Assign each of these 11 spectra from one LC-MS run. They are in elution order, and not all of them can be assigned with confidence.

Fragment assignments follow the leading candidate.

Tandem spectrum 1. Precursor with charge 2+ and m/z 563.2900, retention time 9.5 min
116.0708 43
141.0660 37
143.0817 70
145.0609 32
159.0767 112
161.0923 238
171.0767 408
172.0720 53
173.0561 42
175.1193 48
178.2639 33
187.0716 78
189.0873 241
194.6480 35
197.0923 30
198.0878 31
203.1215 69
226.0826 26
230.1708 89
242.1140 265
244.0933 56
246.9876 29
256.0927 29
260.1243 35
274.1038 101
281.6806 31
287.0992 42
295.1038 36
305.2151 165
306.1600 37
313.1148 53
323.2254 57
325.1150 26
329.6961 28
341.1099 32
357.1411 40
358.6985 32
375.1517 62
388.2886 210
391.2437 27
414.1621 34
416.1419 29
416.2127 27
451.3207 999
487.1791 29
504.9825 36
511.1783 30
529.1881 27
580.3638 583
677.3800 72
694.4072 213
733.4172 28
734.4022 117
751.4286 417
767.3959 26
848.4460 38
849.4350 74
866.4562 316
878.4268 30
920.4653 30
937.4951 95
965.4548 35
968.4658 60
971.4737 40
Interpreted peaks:
m/z 451.3207: y1 +K[+304.2071]
m/z 580.3638: y2 +E
m/z 694.4072: y3 +N
m/z 751.4286: y4 +G
m/z 866.4562: y5 +D
m/z 937.4951: y6 +A
m/z 189.0873: b2 +TS
m/z 260.1243: b3 +A
m/z 375.1517: b4 +D
m/z 677.3800: y3-NH3
m/z 733.4172: y4-H2O
m/z 734.4022: y4-NH3
m/z 848.4460: y5-H2O
m/z 849.4350: y5-NH3
m/z 920.4653: y6-NH3
m/z 171.0767: b2-H2O
m/z 242.1140: b3-H2O
m/z 357.1411: b4-H2O
m/z 414.1621: b5-H2O
m/z 529.1881: b6-NH3
m/z 161.0923: a2
m/z 141.0660: internal-SA-H2O
m/z 145.0609: internal-DG-CO
m/z 159.0767: internal-SA
m/z 172.0720: internal-GN
m/z 173.0561: internal-DG
m/z 187.0716: internal-AD
m/z 226.0826: internal-NE-H2O
m/z 244.0933: internal-NE
m/z 256.0927: internal-SAD-H2O
m/z 274.1038: internal-SAD
m/z 287.0992: internal-DGN
m/z 416.1419: internal-DGNE
m/z 305.2151: tag ion
Interpretation: TSADGNEK[+304.2071]
Conf.: 99%
Modifications: a TMTpro tag on K8
Mass error: +1.8 ppm
Explained intensity: 79%
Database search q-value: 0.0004

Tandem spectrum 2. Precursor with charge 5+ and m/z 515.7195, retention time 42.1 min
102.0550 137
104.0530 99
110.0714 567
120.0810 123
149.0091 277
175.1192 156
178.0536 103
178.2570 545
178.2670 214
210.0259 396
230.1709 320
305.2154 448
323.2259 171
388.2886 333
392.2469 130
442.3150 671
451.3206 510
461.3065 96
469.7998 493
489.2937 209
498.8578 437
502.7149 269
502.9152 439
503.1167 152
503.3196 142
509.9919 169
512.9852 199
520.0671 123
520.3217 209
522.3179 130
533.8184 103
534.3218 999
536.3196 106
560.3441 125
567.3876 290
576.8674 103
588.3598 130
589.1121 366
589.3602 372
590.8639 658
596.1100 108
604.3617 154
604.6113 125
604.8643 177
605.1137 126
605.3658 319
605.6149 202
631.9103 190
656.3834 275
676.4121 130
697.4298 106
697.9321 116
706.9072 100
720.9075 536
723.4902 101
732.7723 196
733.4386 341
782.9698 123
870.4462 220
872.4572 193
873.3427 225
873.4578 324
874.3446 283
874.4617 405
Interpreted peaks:
m/z 451.3206: y1 +K[+304.2071]
m/z 442.3150: y2++ +K[+304.2071]
m/z 498.8578: y3++ +I
m/z 567.3876: y4++ +H
m/z 631.9103: y5++ +E
m/z 697.4298: y6++ +M
m/z 392.2469: b1 +[+304.2071]-S
m/z 469.7998: b3++ +NK[+304.2071]
m/z 534.3218: b4++ +E
m/z 590.8639: b5++ +I
m/z 656.3834: b6++ +M
m/z 720.9075: b7++ +E
m/z 102.0550: E immonium
m/z 104.0530: M immonium
m/z 110.0714: H immonium
m/z 305.2154: tag ion
m/z 697.9321: y6++ isotope
Interpretation: [+304.2071]-SNK[+304.2071]EIMEHIK[+304.2071]K[+304.2071] via the M+1 peak
Conf.: 99%
Modifications: a TMTpro tag on the N-terminus, a TMTpro tag on K3, a TMTpro tag on K10 and a TMTpro tag on K11
Explained intensity: 40%
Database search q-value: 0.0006

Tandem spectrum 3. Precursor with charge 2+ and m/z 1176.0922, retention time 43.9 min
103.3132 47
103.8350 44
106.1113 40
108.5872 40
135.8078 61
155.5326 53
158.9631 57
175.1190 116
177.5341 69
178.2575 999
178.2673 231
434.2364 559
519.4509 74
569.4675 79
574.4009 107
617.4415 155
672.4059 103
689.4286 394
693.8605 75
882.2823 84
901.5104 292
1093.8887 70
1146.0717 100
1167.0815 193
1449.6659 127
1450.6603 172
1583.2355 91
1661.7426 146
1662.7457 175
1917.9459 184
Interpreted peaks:
m/z 175.1190: y1 +R
m/z 434.2364: y4 +AST
m/z 1449.6659: y13
m/z 1661.7426: y15 +PD
m/z 574.4009: b2 +[+304.2071]-LR
m/z 689.4286: b3 +D
m/z 901.5104: b5 +PD
m/z 672.4059: b3-NH3
m/z 1167.0815: precursor-NH3++
m/z 1450.6603: y13 isotope
m/z 1662.7457: y15 isotope
Interpretation: [+304.2071]-LRDPDINPC[+57.0215]LSESDASTR via the M+1 peak
Conf.: 90%
Modifications: a TMTpro tag on the N-terminus and carbamidomethylation on C9
Explained intensity: 48%
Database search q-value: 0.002

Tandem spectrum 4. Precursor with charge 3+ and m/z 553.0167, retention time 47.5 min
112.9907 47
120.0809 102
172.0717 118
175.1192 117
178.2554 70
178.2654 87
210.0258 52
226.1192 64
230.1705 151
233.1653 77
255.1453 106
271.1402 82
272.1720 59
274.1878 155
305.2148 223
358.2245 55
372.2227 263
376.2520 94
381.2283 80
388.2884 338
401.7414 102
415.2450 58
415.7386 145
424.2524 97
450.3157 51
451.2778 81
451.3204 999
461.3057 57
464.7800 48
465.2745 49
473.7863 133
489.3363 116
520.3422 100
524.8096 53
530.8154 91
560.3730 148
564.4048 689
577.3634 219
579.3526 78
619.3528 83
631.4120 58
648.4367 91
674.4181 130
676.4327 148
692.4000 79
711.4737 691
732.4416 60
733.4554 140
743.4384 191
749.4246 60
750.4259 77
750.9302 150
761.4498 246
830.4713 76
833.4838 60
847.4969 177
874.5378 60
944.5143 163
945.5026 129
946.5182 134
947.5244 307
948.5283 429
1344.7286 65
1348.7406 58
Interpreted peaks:
m/z 451.3204: y1 +K[+304.2071]
m/z 564.4048: y2 +I
m/z 711.4737: y3 +F
m/z 520.3422: b2 +K[+304.2071]S
m/z 577.3634: b3 +G
m/z 676.4327: b4 +V
m/z 733.4554: b5 +G
m/z 847.4969: b6 +N
m/z 424.2524: b6++
m/z 473.7863: b7++ +V
m/z 358.2245: b5-H2O++
m/z 830.4713: b6-NH3
m/z 415.2450: b6-H2O++
m/z 415.7386: b6-NH3++
m/z 464.7800: b7-H2O++
m/z 465.2745: b7-NH3++
m/z 648.4367: a4
m/z 172.0717: internal-GN
m/z 271.1402: internal-VGN
m/z 120.0809: F immonium
m/z 305.2148: tag ion
Interpretation: K[+304.2071]SGVGNVFIK[+304.2071]
Conf.: 95%
Modifications: a TMTpro tag on K1 and a TMTpro tag on K10
Mass error: +3.8 ppm
Explained intensity: 47%
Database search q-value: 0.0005

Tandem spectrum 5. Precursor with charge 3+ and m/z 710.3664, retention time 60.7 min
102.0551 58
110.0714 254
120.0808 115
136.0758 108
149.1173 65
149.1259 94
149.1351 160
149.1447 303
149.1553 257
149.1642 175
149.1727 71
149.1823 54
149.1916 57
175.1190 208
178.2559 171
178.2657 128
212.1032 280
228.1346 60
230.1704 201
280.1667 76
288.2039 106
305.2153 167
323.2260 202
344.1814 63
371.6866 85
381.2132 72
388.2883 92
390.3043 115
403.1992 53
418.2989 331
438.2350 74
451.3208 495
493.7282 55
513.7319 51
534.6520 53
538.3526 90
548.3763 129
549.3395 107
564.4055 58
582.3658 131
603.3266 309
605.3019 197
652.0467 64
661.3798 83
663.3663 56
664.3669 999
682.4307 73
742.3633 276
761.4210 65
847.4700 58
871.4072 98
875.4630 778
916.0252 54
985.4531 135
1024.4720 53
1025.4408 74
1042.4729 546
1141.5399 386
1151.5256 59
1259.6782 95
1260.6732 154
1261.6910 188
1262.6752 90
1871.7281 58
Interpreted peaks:
m/z 175.1190: y1 +R
m/z 605.3019: y5
m/z 742.3633: y6 +H
m/z 371.6866: y6++
m/z 871.4072: y7 +E
m/z 985.4531: y8 +N
m/z 1042.4729: y9 +G
m/z 1141.5399: y10 +V
m/z 418.2989: b1 +[+304.2071]-I
m/z 549.3395: b2 +M
m/z 664.3669: b3 +D
m/z 761.4210: b4 +P
m/z 875.4630: b5 +N
m/z 1025.4408: y9-NH3
m/z 390.3043: a1
m/z 847.4700: a5
m/z 212.1032: internal-PN
m/z 228.1346: internal-NI
m/z 102.0551: E immonium
m/z 110.0714: H immonium
m/z 136.0758: Y immonium
m/z 305.2153: tag ion
Interpretation: [+304.2071]-IMDPNIVGNEHYD[-18.0106]VAR
Conf.: 85%
Modifications: a TMTpro tag on the N-terminus and dehydration on D13
Mass error: +3.6 ppm
Explained intensity: 52%
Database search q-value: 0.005

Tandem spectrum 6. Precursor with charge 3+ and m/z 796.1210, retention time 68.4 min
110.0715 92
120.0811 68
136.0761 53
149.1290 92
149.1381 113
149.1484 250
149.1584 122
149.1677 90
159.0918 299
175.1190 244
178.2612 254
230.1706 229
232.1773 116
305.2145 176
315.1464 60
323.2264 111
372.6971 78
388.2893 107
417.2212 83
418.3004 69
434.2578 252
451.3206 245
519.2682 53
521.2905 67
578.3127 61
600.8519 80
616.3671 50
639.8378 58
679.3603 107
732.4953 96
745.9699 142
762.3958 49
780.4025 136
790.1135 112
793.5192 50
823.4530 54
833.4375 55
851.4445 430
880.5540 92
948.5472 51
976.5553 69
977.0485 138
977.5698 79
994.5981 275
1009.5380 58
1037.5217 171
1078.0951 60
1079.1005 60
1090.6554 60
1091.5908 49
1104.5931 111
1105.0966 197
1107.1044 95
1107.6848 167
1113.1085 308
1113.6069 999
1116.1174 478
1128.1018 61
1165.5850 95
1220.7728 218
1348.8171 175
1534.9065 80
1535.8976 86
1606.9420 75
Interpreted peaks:
m/z 175.1190: y1 +R
m/z 793.5192: y4 +SVK[+304.2071]
m/z 880.5540: y5 +S
m/z 994.5981: y6 +N
m/z 1107.6848: y7 +I
m/z 1220.7728: y8 +L
m/z 1348.8171: y9 +Q
m/z 1534.9065: y10 +W
m/z 976.5553: y15++
m/z 434.2578: b1 +[+304.2071]-E
m/z 521.2905: b2 +S
m/z 578.3127: b3 +G
m/z 679.3603: b4 +T
m/z 780.4025: b5 +T
m/z 851.4445: b6 +A
m/z 1037.5217: b7 +W
m/z 1165.5850: b8 +Q
m/z 977.5698: y6-NH3
m/z 1090.6554: y7-NH3
m/z 762.3958: b5-H2O
m/z 833.4375: b6-H2O
m/z 823.4530: a6
m/z 790.1135: precursor-NH3+++
m/z 159.0918: W immonium
m/z 305.2145: tag ion
m/z 977.0485: y15++ isotope
m/z 1535.8976: y10 isotope
Interpretation: [+304.2071]-ESGTTAWQLINSSVK[+304.2071]R via the M+1 peak
Conf.: 99%
Modifications: a TMTpro tag on the N-terminus and a TMTpro tag on K15
Explained intensity: 42%
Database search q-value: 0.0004

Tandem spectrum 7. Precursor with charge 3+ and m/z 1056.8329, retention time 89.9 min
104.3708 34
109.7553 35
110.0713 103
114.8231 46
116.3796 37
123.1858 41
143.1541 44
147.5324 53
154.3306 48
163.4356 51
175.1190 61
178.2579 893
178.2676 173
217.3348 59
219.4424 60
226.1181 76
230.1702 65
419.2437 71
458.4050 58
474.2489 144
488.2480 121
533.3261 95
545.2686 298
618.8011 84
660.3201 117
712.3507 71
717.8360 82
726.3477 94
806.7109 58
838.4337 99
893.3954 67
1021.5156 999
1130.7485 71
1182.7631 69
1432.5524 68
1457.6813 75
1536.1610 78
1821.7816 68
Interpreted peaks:
m/z 175.1190: y1 +R
m/z 419.2437: y3 +LM
m/z 1021.5156: y8
m/z 1457.6813: y12
m/z 533.3261: b2 +[+304.2071]-LD
m/z 838.4337: b4 +W[+31.9898]S
m/z 488.2480: b5++ +H
m/z 545.2686: b6++ +N
m/z 618.8011: b7++ +F
m/z 726.3477: b9++ +TN
m/z 660.3201: b8-H2O++
m/z 717.8360: b9-NH3++
m/z 226.1181: internal-PQ
m/z 110.0713: H immonium
Interpretation: [+304.2071]-LDW[+31.9898]SHNFTNM[+15.9949]LGYTDPQFTELMR
Conf.: 40%

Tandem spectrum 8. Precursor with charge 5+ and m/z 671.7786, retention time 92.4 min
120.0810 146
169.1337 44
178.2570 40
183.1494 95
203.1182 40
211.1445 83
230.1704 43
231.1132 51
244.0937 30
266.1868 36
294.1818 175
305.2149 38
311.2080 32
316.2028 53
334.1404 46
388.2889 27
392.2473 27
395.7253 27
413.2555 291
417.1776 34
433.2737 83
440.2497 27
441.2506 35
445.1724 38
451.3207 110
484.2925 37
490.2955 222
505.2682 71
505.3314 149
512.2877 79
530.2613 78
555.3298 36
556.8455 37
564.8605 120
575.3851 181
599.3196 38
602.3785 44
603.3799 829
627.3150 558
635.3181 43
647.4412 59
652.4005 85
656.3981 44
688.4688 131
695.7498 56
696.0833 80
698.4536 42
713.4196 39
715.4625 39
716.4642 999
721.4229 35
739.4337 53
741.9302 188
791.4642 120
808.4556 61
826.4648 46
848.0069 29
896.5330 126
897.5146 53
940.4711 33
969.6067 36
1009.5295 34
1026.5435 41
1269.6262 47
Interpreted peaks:
m/z 451.3207: y1 +K[+304.2071]
m/z 647.4412: y3 +PV
m/z 969.6067: y6 +PPQ
m/z 656.3981: y8++ +WR
m/z 713.4196: y9++ +N
m/z 741.9302: y10++ +G
m/z 791.4642: y11++ +V
m/z 848.0069: y12++ +L
m/z 896.5330: y13++ +P
m/z 695.7498: y16+++ +PPV
m/z 392.2473: b1 +[+304.2071]-S
m/z 505.3314: b2 +L
m/z 652.4005: b3 +F
m/z 739.4337: b4 +S
m/z 826.4648: b5 +S
m/z 1026.5435: b7 +AE
m/z 1269.6262: b9 +NE
m/z 721.4229: b4-H2O
m/z 808.4556: b5-H2O
m/z 294.1818: internal-PPV
m/z 120.0810: F immonium
m/z 305.2149: tag ion
m/z 696.0833: y16+++ isotope
Interpretation: [+304.2071]-SLFSSAENEPPVPLVGNWRPPQPVK[+304.2071] via the M+1 peak
Conf.: 99%
Modifications: a TMTpro tag on the N-terminus and a TMTpro tag on K25
Explained intensity: 27%
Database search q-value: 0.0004

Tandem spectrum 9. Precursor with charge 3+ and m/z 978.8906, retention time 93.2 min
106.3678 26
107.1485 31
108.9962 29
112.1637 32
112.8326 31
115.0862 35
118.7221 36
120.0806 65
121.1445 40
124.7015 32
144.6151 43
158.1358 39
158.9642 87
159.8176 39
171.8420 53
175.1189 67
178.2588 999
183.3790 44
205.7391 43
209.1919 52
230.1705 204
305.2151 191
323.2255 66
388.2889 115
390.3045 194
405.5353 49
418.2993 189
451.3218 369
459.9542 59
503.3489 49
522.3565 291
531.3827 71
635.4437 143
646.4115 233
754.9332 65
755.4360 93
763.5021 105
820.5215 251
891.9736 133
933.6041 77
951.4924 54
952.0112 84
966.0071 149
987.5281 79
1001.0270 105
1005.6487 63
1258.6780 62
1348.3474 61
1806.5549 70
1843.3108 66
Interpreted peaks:
m/z 451.3218: y1 +K[+304.2071]
m/z 522.3565: y2 +A
m/z 635.4437: y3 +L
m/z 763.5021: y4 +Q
m/z 820.5215: y5 +G
m/z 933.6041: y6 +L
m/z 1258.6780: y16++
m/z 418.2993: b1 +[+304.2071]-I
m/z 531.3827: b2 +I
m/z 646.4115: b3 +D
m/z 754.9332: b7++
m/z 891.9736: b9++ +C[+57.0215]N
m/z 1001.0270: b11++ +FA
m/z 390.3045: a1
m/z 120.0806: F immonium
m/z 305.2151: tag ion
m/z 755.4360: b7++ isotope
Interpretation: [+304.2071]-IIDWK[+304.2071]EDC[+57.0215]NFALGQLAK[+304.2071] via the M+1 peak
Conf.: 99%
Modifications: a TMTpro tag on the N-terminus, a TMTpro tag on K5, carbamidomethylation on C8 and a TMTpro tag on K17
Explained intensity: 47%
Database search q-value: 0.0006

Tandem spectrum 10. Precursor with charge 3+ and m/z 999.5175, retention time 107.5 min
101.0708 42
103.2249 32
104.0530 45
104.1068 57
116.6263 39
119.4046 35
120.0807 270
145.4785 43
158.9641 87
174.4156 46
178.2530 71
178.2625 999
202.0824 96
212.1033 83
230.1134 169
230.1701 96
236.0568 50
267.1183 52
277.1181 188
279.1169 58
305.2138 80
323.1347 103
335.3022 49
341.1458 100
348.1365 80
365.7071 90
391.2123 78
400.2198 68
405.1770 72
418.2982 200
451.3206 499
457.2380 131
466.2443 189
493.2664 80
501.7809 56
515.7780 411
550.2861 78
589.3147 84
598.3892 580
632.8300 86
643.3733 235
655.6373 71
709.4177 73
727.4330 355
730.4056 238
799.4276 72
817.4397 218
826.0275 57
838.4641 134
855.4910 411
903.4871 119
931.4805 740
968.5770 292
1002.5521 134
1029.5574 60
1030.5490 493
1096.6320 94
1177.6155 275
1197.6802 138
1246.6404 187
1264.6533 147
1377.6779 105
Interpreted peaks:
m/z 451.3206: y1 +K[+304.2071]
m/z 598.3892: y2 +F
m/z 727.4330: y3 +E
m/z 855.4910: y4 +Q
m/z 968.5770: y5 +I
m/z 1096.6320: y6 +Q
m/z 1197.6802: y7 +T
m/z 418.2982: b1 +[+304.2071]-I
m/z 643.3733: b4 +E[-18.0106]GG
m/z 730.4056: b5 +S
m/z 817.4397: b6 +S
m/z 931.4805: b7 +N
m/z 1030.5490: b8 +V
m/z 1177.6155: b9 +F
m/z 1264.6533: b10 +S
m/z 709.4177: y3-H2O
m/z 838.4641: y4-NH3
m/z 799.4276: b6-H2O
m/z 1246.6404: b10-H2O
m/z 1377.6779: b11-H2O
m/z 903.4871: a7
m/z 1002.5521: a8
m/z 202.0824: internal-SN
m/z 212.1033: internal-QT-H2O
m/z 230.1134: internal-QT
m/z 277.1181: internal-FE
m/z 279.1169: internal-MF
m/z 405.1770: internal-FEQ
m/z 101.0708: Q immonium
m/z 104.0530: M immonium
m/z 120.0807: F immonium
m/z 305.2138: tag ion
Interpretation: [+304.2071]-IE[-18.0106]GGSSNVFSMFEQTQIQEFK[+304.2071]
Conf.: 85%
Modifications: a TMTpro tag on the N-terminus, dehydration on E2 and a TMTpro tag on K21
Mass error: +2.0 ppm
Explained intensity: 66%
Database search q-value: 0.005

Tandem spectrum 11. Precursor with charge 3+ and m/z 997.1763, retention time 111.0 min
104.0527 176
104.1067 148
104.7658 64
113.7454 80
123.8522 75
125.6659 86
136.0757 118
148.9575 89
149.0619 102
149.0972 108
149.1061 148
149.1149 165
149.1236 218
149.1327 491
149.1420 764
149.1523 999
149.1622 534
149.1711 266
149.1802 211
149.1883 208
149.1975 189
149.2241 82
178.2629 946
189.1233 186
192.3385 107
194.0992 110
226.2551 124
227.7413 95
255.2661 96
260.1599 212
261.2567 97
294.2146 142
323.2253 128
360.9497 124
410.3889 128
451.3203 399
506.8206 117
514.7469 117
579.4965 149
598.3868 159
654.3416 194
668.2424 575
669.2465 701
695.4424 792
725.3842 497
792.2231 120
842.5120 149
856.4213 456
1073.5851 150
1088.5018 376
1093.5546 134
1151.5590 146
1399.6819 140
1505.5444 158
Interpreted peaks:
m/z 451.3203: y1 +K[+304.2071]
m/z 598.3868: y2 +F
m/z 695.4424: y3 +P
m/z 842.5120: y4 +F
m/z 1073.5851: y6 +C[+57.0215]A
m/z 654.3416: b3 +[+304.2071]-GYE
m/z 725.3842: b4 +A
m/z 856.4213: b5 +M
m/z 1088.5018: b7-H2O
m/z 104.0527: M immonium
m/z 136.0757: Y immonium
Interpretation: [+304.2071]-GYEAMYSLLGNAN[+0.9840]GAVC[+57.0215]AFPFK[+304.2071]
Conf.: 75%
Alternatives: [+304.2071]-GYEAMYSLLGN[+0.9840]ANGAVC[+57.0215]AFPFK[+304.2071] (prob. 15%)

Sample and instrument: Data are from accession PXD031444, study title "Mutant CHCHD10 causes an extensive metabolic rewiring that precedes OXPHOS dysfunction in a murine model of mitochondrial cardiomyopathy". Sampled organism(s): Mus musculus. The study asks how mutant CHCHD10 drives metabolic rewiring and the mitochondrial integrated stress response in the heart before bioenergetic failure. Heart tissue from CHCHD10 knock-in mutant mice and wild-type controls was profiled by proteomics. The sample: material: heart. The peptides come from proteins digested with trypsin. The measurements used Orbitrap Fusion Lumos as the mass spectrometer and HCD for fragmentation.